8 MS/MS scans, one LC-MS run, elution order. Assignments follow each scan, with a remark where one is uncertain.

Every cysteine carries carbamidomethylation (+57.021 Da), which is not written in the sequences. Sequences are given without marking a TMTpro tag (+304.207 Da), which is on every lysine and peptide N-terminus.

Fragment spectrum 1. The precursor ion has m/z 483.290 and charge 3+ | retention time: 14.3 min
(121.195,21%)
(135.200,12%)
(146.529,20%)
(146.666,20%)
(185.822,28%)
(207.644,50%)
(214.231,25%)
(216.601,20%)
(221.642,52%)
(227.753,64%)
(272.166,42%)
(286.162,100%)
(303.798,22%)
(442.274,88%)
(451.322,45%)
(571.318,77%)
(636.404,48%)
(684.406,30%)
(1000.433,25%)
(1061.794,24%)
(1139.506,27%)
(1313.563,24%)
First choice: no confident match

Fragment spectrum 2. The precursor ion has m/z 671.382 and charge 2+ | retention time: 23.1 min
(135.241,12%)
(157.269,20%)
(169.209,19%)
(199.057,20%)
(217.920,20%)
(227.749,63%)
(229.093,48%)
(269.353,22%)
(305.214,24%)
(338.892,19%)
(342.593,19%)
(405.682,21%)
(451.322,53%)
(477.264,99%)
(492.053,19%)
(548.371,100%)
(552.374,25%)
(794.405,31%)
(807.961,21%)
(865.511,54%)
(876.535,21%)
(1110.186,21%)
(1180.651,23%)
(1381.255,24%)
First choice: unidentified

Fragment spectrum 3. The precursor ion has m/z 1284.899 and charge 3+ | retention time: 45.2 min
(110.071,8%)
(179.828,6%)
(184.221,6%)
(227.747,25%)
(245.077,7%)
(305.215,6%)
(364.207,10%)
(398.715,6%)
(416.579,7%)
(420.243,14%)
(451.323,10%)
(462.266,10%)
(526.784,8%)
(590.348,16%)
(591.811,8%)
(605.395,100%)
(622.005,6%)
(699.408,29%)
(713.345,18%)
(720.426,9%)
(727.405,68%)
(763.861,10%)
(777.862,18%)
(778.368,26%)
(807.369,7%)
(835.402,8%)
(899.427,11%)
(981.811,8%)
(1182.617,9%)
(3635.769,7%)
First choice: not identified

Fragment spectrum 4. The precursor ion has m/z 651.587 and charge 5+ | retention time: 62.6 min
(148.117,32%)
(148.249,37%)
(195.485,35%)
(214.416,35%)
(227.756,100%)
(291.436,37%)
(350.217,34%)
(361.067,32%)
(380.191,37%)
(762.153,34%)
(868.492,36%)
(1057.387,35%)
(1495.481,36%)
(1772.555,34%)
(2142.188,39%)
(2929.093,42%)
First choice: no peptide assigned

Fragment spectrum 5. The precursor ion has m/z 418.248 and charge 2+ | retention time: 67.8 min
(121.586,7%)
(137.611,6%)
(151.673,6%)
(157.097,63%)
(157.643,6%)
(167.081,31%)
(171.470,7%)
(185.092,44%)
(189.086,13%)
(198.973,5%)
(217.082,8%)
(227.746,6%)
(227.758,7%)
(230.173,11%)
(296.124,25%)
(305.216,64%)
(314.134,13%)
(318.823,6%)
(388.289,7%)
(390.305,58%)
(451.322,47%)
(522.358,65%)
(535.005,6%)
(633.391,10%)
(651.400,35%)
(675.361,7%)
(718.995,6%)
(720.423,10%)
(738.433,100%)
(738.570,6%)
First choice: unknown

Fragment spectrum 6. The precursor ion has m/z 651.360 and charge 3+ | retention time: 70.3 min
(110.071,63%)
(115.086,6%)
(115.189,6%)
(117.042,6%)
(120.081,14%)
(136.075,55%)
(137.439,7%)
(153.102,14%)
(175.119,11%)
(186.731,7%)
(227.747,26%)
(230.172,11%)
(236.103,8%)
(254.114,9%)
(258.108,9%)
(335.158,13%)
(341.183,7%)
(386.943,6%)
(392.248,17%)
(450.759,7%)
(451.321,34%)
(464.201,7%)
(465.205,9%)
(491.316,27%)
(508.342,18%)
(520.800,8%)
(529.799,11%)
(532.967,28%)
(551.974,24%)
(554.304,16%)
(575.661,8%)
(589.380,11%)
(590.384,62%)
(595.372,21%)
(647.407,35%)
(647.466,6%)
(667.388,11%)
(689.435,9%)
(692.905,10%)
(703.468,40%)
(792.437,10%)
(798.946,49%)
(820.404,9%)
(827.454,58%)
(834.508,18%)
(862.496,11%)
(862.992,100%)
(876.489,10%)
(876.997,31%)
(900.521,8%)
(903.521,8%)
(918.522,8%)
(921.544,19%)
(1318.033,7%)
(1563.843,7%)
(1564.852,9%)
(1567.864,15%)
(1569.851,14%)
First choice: unknown

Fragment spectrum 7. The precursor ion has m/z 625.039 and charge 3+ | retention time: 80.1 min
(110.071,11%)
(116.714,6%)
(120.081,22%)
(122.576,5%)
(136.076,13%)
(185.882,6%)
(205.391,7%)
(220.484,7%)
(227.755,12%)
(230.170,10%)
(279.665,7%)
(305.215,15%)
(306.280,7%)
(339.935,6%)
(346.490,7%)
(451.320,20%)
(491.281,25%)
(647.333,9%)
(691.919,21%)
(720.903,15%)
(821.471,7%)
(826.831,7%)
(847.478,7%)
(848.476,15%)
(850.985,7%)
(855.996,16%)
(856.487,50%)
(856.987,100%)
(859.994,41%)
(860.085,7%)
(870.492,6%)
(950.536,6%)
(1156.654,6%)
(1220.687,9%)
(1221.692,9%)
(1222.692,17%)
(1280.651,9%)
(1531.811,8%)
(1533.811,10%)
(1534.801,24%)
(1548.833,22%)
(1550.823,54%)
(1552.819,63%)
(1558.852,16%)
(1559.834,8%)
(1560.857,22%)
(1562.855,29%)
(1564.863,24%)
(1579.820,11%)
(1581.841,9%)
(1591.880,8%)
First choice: no confident match

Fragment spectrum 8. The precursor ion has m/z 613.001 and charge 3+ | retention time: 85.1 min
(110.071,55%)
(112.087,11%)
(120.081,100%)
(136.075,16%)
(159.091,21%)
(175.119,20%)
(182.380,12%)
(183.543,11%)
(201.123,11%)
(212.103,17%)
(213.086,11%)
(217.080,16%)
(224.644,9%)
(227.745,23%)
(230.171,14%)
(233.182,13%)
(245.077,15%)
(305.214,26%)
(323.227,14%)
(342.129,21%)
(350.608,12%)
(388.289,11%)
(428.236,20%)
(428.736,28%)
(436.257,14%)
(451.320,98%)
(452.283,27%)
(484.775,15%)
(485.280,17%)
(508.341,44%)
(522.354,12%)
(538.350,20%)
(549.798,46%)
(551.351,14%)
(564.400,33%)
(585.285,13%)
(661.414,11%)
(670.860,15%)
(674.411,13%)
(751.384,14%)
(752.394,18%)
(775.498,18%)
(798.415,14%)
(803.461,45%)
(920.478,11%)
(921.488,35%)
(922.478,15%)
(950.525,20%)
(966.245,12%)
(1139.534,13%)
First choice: no confident match

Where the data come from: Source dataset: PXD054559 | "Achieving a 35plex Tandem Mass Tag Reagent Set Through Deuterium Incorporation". Derived from Homo sapiens. Sample details: material: cells. Protease for the digest: trypsin. Method used for fragmentation: HCD.